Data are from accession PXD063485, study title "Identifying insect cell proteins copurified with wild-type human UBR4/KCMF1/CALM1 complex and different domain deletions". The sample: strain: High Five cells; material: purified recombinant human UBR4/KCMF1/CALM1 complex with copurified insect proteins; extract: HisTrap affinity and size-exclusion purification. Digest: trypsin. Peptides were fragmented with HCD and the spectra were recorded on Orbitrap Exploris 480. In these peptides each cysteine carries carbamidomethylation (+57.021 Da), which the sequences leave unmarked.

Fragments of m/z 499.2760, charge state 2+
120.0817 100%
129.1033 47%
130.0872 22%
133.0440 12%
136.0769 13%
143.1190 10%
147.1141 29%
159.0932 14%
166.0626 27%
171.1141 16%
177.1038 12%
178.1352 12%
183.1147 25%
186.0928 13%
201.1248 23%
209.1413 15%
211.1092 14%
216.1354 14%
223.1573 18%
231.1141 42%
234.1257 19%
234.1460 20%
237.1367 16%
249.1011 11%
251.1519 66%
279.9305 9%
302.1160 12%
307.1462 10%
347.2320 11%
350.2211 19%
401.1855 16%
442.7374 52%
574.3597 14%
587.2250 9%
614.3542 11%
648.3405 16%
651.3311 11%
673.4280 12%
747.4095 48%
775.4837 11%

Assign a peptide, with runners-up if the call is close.
LHVWDLSK
Reliability: firm, 99%

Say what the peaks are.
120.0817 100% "unassigned"
129.1033 47% "y1-H2O"
130.0872 22% "y1-NH3"
133.0440 12% "unassigned"
136.0769 13% "unassigned"
143.1190 10% "unassigned"
147.1141 29% "y1"
159.0932 14% "W immonium"
166.0626 27% "unassigned"
171.1141 16% "unassigned"
177.1038 12% "unassigned"
178.1352 12% "unassigned"
183.1147 25% "unassigned"
186.0928 13% "unassigned"
201.1248 23% "unassigned"
209.1413 15% "unassigned"
211.1092 14% "unassigned"
216.1354 14% "y2-H2O"
223.1573 18% "a2"
231.1141 42% "unassigned"
234.1257 19% "unassigned"
234.1460 20% "y2"
237.1367 16% "unassigned"
249.1011 11% "unassigned"
251.1519 66% "b2"
279.9305 9% "unassigned"
302.1160 12% "unassigned"
307.1462 10% "unassigned"
347.2320 11% "y3"
350.2211 19% "b3"
401.1855 16% "internal VWD"
442.7374 52% "y7++"
574.3597 14% "unassigned"
587.2250 9% "unassigned"
614.3542 11% "unassigned"
648.3405 16% "y5"
651.3311 11% "b5"
673.4280 12% "unassigned"
747.4095 48% "y6"
775.4837 11% "unassigned"